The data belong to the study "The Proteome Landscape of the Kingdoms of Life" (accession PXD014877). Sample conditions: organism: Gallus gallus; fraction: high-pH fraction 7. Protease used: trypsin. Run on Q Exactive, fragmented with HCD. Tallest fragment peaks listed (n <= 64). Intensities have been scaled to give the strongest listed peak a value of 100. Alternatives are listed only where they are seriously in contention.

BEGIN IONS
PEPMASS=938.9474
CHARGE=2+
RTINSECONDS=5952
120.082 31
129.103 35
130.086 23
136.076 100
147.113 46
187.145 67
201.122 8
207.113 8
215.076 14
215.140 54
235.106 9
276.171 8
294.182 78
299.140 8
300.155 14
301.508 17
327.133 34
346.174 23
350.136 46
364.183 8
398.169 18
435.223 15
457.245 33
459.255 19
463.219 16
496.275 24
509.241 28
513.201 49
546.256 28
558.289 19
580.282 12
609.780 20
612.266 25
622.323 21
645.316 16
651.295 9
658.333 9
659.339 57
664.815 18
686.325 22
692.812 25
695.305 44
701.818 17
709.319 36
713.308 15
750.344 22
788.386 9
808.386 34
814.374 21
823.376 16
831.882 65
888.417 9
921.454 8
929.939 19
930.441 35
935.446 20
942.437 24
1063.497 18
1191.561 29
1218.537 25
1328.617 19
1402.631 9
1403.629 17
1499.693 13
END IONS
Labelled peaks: 147.113: y1 | 294.182: y2 | 457.245: y3 | 558.289: y4 | 659.339: y5 | 788.386: y6 | 935.446: y7 | 1063.497: y8 | 1191.561: y9 | 1328.617: y10 | 664.815: y10²⁺ | 1499.693: y12 | 750.344: y12²⁺ | 831.882: y13²⁺ | 888.417: y14²⁺ | 215.140: b2 | 435.223: b4 | 686.325: b6 | 814.374: b7 | 942.437: b8 | 1218.537: b10 | 609.780: b10²⁺ | 129.103: y1-H2O | 130.086: y1-NH3 | 276.171: y2-H2O | 823.376: y13-NH3²⁺ | 463.219: b8-NH3²⁺ | 651.295: b11-H2O²⁺ | 1402.631: b12-H2O | 1403.629: b12-NH3 | 701.818: b12-H2O²⁺ | 187.145: a2 | 658.333: a6 | 929.939: p-H2O²⁺ | 930.441: p-NH3²⁺ | 120.082: imm(F) | 136.076: imm(Y)
Rank 1: TLYGNHQQFETTYFK (confident, 99%)
PTMs: none
Formula: C87H121N21O26
Monoisotopic mass: 1875.8792 Da
Precursor mass error: +0.6 ppm
Intensity explained: 64%
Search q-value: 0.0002
Protein's organism: Gallus gallus
Residues the ladder does not order: none